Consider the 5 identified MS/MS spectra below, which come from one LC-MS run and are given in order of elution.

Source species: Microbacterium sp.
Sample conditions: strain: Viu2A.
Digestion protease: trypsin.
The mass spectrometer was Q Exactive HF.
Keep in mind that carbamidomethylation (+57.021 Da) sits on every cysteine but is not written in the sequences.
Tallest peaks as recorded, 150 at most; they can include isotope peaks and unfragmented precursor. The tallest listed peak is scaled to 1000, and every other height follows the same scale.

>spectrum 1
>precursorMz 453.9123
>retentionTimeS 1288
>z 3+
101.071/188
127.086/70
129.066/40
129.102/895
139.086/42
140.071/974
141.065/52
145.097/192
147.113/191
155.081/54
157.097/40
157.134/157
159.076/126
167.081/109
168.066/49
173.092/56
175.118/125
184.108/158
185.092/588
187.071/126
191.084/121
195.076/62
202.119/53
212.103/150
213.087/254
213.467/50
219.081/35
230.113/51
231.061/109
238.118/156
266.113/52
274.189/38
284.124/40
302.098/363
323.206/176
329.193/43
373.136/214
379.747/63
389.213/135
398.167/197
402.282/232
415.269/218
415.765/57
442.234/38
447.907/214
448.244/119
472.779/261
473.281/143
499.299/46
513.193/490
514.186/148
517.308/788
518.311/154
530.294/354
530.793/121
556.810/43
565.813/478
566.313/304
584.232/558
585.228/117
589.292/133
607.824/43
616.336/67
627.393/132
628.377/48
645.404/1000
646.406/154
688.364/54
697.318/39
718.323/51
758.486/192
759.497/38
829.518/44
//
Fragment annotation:
y1+ 147.113
y3+ 402.282
y4+ 517.308
y5+ 645.404
y5++ 323.206
y6+ 758.486
y6++ 379.747
y7+ 829.518
y7++ 415.269
y8++ 472.779
y9++ 530.294
y10++ 565.813
y11++ 616.336
b2+ 230.113
y1-H2O+ 129.102
y4-H2O+ 499.299
y5-H2O+ 627.393
y5-NH3+ 628.377
y10-H2O++ 556.810
y11-NH3++ 607.824
b2-H2O+ 212.103
b2-NH3+ 213.087
b3-NH3+ 284.124
b4-H2O+ 398.167
b5-H2O+ 513.193
b6-H2O+ 584.232
b7-H2O+ 697.318
a1+ 101.071
a2+ 202.119
precursor-H2O+++ 447.907
int(TA-CO) 145.097
int(TA-H2O) 155.081
int(AD-CO) 159.076
int(TA) 173.092
int(AD) 187.071
int(DD) 231.061
int(ADD) 302.098
int(ADDA) 373.136
precursor-H2O+++ iso1 448.244
y8++ iso1 473.281
y4+ iso1 518.311
y9++ iso1 530.793
y10++ iso1 566.313
y5+ iso1 646.406
Possible identities:
  QTADDAIKDRVK	99%
Formula: C56H98N18O21
Error: -0.2 ppm
Neutral mass: 1358.715 Da

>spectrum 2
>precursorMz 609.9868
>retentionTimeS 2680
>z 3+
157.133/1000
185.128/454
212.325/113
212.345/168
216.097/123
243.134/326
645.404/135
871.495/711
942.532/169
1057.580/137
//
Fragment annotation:
y6+ 645.404
y8+ 871.495
y9+ 942.532
b2+ 185.128
a2+ 157.133
int(SQ) 216.097
int(IE) 243.134
Possible identities:
  AIIEESQDAPEGTLARK	90%
Formula: C77H130N22O29
Error: +0.6 ppm
Neutral mass: 1826.939 Da

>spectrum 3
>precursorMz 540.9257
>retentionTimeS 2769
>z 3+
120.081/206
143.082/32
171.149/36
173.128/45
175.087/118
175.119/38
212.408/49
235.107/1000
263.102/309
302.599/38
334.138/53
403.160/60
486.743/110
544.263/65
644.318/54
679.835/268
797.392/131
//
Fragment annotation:
y1+ 175.119
y8++ 486.743
y9++ 544.263
y11++ 644.318
y12++ 679.835
b2+ 263.102
b3+ 334.138
y6-NH3+ 797.392
b4-H2O+ 403.160
a2+ 235.107
F immonium 120.081
Possible identities:
  DFASIDSAPEERQR	90%
Formula: C67H105N21O26
Error: +0.8 ppm
Neutral mass: 1619.755 Da

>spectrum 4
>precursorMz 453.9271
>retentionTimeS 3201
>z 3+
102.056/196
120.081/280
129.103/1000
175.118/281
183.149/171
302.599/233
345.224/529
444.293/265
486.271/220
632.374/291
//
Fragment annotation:
y1+ 175.118
y3+ 345.224
y4+ 444.293
y6+ 632.374
b4+ 486.271
E immonium 102.056
Possible identities:
  M(+15.99)KPIIESTVGIR	90%
Formula: C59H106N16O18S
Error: +0.2 ppm
Neutral mass: 1358.759 Da

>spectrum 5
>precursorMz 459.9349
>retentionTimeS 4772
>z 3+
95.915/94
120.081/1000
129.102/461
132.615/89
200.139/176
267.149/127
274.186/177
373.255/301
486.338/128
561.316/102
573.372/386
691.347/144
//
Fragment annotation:
y2+ 274.186
y3+ 373.255
y4+ 486.338
y5+ 573.372
b6-NH3+ 691.347
a2+ 267.149
F immonium 120.081
Possible identities:
  FFKIDGPSIVVR	90%
Formula: C66H104N16O16
Error: +0.9 ppm
Neutral mass: 1376.783 Da